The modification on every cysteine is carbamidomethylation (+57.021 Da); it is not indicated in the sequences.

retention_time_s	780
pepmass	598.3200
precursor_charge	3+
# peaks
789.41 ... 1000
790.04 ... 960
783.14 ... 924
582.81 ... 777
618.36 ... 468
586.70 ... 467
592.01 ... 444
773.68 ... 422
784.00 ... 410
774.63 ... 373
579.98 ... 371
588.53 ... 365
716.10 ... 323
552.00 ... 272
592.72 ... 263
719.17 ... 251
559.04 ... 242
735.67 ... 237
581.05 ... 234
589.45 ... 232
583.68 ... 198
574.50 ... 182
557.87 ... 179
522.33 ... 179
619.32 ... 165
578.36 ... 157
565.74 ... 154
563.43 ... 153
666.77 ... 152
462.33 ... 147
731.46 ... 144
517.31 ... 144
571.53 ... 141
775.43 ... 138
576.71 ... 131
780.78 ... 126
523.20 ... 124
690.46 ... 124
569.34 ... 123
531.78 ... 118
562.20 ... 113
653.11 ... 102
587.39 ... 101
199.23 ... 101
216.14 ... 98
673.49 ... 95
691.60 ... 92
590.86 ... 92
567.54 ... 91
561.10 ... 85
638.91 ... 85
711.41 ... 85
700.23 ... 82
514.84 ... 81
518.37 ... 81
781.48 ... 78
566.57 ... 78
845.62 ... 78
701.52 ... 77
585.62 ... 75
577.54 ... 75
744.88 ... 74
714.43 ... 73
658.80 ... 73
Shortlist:
* SKFVKEDNNLTLQEK	0.99
Elemental formula: C78H129N21O27; Calculated monoisotopic mass: 1791.9367 Da; Precursor error: +0.8 ppm; Explained intensity: 23%; Bond coverage: 7 of 14; Precursor neutral mass: 1791.938 Da
Peaks accounted for:
m/z 216.14: b_2
m/z 462.33: b_4
m/z 517.31: y_4
m/z 531.78: b_9^2
m/z 588.53: b_10^2
m/z 618.36: y_5
m/z 619.32: y_5+i
m/z 638.91: b_11^2
m/z 701.52: b_6-H2O
m/z 714.43: y_6-NH3
m/z 716.10: y_12^2
m/z 731.46: y_6
m/z 789.41: y_13^2
m/z 845.62: y_7

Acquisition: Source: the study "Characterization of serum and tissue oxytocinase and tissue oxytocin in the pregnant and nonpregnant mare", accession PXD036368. The sample analysed here came from Equus caballus. The study characterizes oxytocinase (LNPEP) and oxytocin (OXT) in mares across reproductive states and tissues. For LC-MS/MS, SDS-PAGE gel bands at the expected molecular weights of LNPEP (about 115-150 kDa) and OXT (about 10-17 kDa) were excised from equine tissue extracts to confirm protein identity. Enzyme: trypsin. Instrument for these spectra: Orbitrap Fusion. Fragment masses are of low resolution, good to about 0.5 m/z.